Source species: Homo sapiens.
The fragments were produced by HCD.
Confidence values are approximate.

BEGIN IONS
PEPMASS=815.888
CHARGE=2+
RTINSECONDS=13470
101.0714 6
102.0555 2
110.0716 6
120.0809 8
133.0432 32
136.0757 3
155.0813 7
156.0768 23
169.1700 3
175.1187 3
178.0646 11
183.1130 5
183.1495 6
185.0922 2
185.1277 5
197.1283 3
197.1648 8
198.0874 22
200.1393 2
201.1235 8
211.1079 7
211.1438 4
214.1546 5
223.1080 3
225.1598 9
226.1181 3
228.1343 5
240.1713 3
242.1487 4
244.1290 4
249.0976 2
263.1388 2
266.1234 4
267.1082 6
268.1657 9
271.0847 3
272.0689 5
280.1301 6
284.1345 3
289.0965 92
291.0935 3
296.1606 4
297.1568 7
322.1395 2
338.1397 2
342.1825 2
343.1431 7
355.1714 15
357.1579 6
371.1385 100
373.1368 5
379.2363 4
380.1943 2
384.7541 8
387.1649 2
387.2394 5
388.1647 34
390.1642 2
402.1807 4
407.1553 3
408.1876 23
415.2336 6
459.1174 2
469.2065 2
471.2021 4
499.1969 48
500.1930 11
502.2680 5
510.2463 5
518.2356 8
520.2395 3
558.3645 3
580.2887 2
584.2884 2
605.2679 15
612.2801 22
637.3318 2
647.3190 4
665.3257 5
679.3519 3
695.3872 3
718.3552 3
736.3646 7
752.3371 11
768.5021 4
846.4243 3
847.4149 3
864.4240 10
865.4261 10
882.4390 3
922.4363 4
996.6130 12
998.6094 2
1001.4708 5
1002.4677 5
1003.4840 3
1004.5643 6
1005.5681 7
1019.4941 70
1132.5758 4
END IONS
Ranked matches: {"[Gln->pyro-Glu]-QVC[Carbamidomethyl]QLPGLFSYAQH": 0.99}
Modified residues: cyclisation to pyroglutamate on the N-terminus and carbamidomethylation on C3
Chemical formula: C74H107N19O21S
From protein: Mitochondrial carrier homolog 2 (MTCH2, Q9Y6C9)
Position in protein: 47-60
Species: Homo sapiens
Residues whose order the peaks leave open: Q1-V2
Fragment matches:
* 101.0714 = Imm-Q
* 110.0716 = Imm-H
* 120.0809 = Imm-F
* 133.0432 = Imm-C(cam)
* 136.0757 = Imm-Y
* 155.0813 = int PG
* 156.0768 = y1
* 183.1130 = a2
* 183.1495 = int LP-CO
* 211.1079 = b2
* 211.1438 = int LP
* 214.1546 = int QL-CO
* 242.1487 = int QL
* 266.1234 = y2-H2O
* 267.1082 = y2-NH3
* 268.1657 = int LPG
* 284.1345 = y2
* 289.0965 = int C[Carbamidomethyl]Q
* 322.1395 = int SYA
* 343.1431 = a3
* 355.1714 = y3
* 371.1385 = b3
* 388.1647 = int VC[Carbamidomethyl]Q
* 402.1807 = int C[Carbamidomethyl]QL
* 415.2336 = int PGLF
* 469.2065 = int FSYA
* 471.2021 = a4
* 499.1969 = b4
* 502.2680 = int PGLFS
* 510.2463 = y9++
* 518.2356 = y4
* 584.2884 = a5
* 605.2679 = y5
* 612.2801 = b5
* 665.3257 = int PGLFSY
* 752.3371 = y6
* 847.4149 = y7-H2O
* 865.4261 = y7
* 922.4363 = y8
* 1002.4677 = y9-NH3
* 1019.4941 = y9
* 1132.5758 = y10